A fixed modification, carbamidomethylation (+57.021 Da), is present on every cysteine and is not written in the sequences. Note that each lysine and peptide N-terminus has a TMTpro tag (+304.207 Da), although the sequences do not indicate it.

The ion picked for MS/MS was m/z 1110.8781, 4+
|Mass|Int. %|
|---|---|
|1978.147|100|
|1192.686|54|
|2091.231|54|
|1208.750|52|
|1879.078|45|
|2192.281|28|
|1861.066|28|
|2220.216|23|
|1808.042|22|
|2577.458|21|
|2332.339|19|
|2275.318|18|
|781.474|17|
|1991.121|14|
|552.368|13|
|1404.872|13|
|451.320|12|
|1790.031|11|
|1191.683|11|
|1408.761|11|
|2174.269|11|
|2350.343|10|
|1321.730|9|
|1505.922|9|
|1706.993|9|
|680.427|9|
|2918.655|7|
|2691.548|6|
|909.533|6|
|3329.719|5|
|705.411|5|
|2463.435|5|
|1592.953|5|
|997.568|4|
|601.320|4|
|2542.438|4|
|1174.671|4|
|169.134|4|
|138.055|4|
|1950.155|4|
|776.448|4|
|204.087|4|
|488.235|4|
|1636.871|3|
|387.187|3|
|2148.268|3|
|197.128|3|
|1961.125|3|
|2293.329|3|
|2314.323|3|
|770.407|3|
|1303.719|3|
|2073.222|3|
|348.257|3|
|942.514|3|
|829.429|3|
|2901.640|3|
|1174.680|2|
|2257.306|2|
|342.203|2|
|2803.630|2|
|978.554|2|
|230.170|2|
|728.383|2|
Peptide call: SEAIAKPVTSNTAVLTTGLDLLDLSEPVSQTQTK - 0.99
Modifications: only the fixed ones; Molecular formula: C176[13C]21H334N42[15N]6O65; Calculated mass: 4439.4832 Da; Error: +0.0 ppm; Bond coverage: 25 of 33; Residues the ladder does not order: S1-I4, P7-V8, D20-L21, D23-L24, P27-S29
Fragment matches: [(169.134, "internal PV-CO"), (197.128, "internal PV"), (342.203, "internal LDL"), (387.187, "internal TGLD"), (451.320, "y1"), (552.368, "y2"), (680.427, "y3"), (705.411, "b4"), (776.448, "b5"), (781.474, "y4"), (909.533, "y5"), (978.554, "y6-H2O"), (1174.671, "y8-H2O"), (1192.686, "y8"), (1208.750, "b6"), (1303.719, "y9-H2O"), (1321.730, "y9"), (1404.872, "b8"), (1408.761, "y10"), (1505.922, "b9"), (1592.953, "b10"), (1636.871, "y12"), (1706.993, "b11"), (1790.031, "b12-H2O"), (1808.042, "b12"), (1861.066, "b13-H2O"), (1879.078, "b13"), (1950.155, "a14"), (1961.125, "b14-NH3"), (1978.147, "b14"), (2073.222, "b15-H2O"), (2091.231, "b15"), (2174.269, "b16-H2O"), (2192.281, "b16"), (2275.318, "b17-H2O"), (2293.329, "b17"), (2332.339, "b18-H2O"), (2350.343, "b18"), (2463.435, "b19"), (2691.548, "b21"), (2901.640, "b23-H2O")]

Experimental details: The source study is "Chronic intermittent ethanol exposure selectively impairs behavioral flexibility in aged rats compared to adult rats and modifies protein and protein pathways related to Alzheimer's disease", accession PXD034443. Sampled organism(s): Rattus norvegicus. Sample details: material: hippocampus; time: aged (70 weeks old at start); tmt mix: ethanol gavage and water gavage rats; fraction: 6. The peptides result from digestion with trypsin. Instrument: Q Exactive HF.